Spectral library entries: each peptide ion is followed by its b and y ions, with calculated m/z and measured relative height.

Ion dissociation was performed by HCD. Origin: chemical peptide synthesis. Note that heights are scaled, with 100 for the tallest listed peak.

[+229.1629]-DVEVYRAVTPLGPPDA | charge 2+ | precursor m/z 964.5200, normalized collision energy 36
205.082 2 y2
302.135 45 y3
345.197 40 b1
399.187 100 y4
444.266 12 b2
456.209 20 y5
569.293 1 y6
573.308 24 b3
581.327 4 b8²⁺
631.851 14 b9²⁺
666.346 15 y7
672.377 16 b4
680.377 5 b10²⁺
736.919 12 b11²⁺
765.430 28 b12²⁺
767.393 4 y8
813.956 12 b13²⁺
835.440 6 b5
862.483 2 b14²⁺
919.996 21 b15²⁺
991.541 3 b6
1062.578 3 b7
1093.600 1 y11
1161.646 4 b8
1256.663 4 y12
1262.694 7 b9
1355.732 4 y13
1472.831 5 b11
1484.774 4 y14
1529.853 10 b12
1583.843 5 y15

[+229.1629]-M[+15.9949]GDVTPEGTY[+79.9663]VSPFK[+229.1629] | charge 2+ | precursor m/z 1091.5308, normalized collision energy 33
376.276 66 y1
377.206 16 b1
434.227 4 b2
523.344 4 y2
549.254 49 b3
620.397 100 y3
648.322 25 b4
707.429 56 y4
717.349 6 y10²⁺
749.370 55 b5
806.497 14 y5
975.465 15 b7
1049.527 15 y6
1207.596 28 y8
1433.692 43 y10
1534.739 9 y11
1562.665 4 b12
1633.808 12 y12
1805.856 5 y14
1806.786 6 b14

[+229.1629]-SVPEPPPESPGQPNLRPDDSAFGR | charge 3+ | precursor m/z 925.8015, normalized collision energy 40
175.119 17 y1
232.140 5 y2
317.202 100 b1
379.209 4 y3
416.271 56 b2
450.246 3 y4
513.323 3 b3
537.278 56 y5
642.366 39 b4
652.305 23 y6
672.836 4 y12²⁺
739.419 3 b5
767.332 3 y7
813.903 7 y15²⁺
857.419 10 y16²⁺
864.385 18 y8
970.466 7 y18²⁺
1018.993 6 y19²⁺
1062.550 3 b18²⁺
1067.519 9 y20²⁺
1180.567 1 y22²⁺
1344.666 1 y12

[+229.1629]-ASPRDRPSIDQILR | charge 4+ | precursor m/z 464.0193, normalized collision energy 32
175.119 67 y1
288.203 33 y2
401.287 33 y3
442.244 100 b10³⁺
456.764 33 b6²⁺
484.930 67 b11³⁺
522.625 33 b12³⁺
529.346 83 y4
560.319 33 b13³⁺
644.373 33 y5
662.862 17 b10²⁺
726.891 17 b11²⁺